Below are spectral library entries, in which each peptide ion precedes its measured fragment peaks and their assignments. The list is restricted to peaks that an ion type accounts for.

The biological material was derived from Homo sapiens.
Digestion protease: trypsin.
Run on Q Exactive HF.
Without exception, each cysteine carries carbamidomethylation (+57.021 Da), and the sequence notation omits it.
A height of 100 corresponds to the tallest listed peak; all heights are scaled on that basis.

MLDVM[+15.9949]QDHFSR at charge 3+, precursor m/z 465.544
158.09	10	y1-NH3
175.12	39	y1
187.11	58	internal DV-CO
201.12	8	internal LD-CO
215.10	15	internal DV
217.14	100	a2
229.12	16	internal LD
245.13	10	b2
247.11	6	internal VM[+15.9949]
262.15	36	y2
273.64	15	y4++
276.10	9	internal M[+15.9949]Q
328.18	7	internal LDV
362.13	7	internal DVM[+15.9949]
386.67	14	y6-NH3++
409.22	45	y3
468.71	15	y7++
518.23	11	y8++
529.25	11	y4-NH3
546.29	64	y4
661.30	42	y5
771.36	11	y6-H2O
789.37	36	y6
936.41	10	y7
Probability: 99%